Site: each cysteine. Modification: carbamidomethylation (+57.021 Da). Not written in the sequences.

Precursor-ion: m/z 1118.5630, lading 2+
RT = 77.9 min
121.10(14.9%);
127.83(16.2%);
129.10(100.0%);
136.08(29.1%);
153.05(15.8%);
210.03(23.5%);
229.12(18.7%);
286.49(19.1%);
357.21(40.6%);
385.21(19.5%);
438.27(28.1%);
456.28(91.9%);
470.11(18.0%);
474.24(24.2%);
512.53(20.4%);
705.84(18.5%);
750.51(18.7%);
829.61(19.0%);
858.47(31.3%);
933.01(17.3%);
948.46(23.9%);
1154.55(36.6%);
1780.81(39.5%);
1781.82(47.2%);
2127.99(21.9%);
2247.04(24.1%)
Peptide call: VEKVPDSTYDMIGGLDQQIK
Confidence: toss-up, 60%
Assigned peaks: y1-H2O at 129.10, immonium Y at 136.08, b2 at 229.12, b3 at 357.21, b4-H2O at 438.27, b4 at 456.28, y8 at 858.47

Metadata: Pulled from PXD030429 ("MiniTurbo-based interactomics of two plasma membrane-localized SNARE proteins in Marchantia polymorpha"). This one is from Marchantia polymorpha. The digest was prepared with trypsin. Fragmentation was carried out by HCD, with Q Exactive as the instrument.